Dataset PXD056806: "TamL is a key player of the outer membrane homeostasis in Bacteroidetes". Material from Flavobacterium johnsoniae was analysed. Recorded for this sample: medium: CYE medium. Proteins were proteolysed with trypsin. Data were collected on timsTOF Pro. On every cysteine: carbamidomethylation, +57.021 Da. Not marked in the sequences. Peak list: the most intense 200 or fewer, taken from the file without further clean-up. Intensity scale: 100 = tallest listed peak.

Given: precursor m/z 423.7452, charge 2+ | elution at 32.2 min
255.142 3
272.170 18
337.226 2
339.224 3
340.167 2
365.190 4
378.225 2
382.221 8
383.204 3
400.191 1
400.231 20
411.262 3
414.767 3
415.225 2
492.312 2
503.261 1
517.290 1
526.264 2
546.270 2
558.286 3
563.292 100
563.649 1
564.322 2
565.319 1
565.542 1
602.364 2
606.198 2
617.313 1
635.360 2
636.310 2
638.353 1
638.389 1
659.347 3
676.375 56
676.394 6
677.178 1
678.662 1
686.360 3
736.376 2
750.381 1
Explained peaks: 255.14 [y2-NH3], 272.17 [y2], 382.22 [y3-H2O], 383.20 [y3-NH3], 400.23 [y3], 415.23 [prec-NH3++], 546.27 [y4-NH3], 558.29 [b5-NH3], 563.29 [y4], 659.35 [y5-NH3], 676.38 [y5]
Potential peptides:
1. GLIYQPR	99%
Modified residues: none | Mass error: -0.1 ppm | Share of listed intensity explained: 79% | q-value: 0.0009 | Neutral mass: 845.476 Da | Termini: one end was not made by the enzyme